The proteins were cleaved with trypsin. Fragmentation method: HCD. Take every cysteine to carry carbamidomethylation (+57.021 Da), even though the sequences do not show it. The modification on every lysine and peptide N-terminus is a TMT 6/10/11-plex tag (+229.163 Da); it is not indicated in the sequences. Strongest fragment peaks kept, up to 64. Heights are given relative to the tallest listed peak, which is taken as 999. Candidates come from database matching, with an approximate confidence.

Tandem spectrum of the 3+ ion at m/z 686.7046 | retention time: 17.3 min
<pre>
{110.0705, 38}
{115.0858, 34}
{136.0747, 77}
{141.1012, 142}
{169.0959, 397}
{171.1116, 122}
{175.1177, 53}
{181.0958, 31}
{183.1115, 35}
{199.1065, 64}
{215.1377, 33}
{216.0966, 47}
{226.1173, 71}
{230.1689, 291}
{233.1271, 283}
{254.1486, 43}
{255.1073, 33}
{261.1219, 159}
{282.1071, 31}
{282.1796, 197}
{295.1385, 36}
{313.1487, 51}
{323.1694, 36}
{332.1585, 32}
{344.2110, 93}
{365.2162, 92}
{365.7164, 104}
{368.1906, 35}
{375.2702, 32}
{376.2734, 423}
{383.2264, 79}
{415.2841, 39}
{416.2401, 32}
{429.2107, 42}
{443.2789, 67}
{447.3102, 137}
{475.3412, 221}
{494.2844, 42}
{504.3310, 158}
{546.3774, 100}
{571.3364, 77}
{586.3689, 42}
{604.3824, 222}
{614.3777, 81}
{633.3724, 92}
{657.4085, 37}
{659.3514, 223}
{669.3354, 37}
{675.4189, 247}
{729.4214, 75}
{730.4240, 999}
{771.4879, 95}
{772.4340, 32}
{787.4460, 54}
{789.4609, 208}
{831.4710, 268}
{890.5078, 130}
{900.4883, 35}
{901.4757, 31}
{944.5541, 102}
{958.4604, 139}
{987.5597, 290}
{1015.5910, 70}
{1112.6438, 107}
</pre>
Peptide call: VGASDPSDITDPQVAK - strong
Chemical formula: C83[13C]8H150N20[15N]2O31
Calculated monoisotopic mass: 2057.1046 Da
Measured neutral mass: 2057.092 Da
Order taken from the database: V1-D5, P6-D8, T10-D11, P12-Q13
Fragment assignments:
230.17  tag ion
376.27  y1
447.31  y2
494.28  y7++
546.38  y3
657.41  y4-NH3
659.35  b5
771.49  y5
958.46  b8
987.56  y7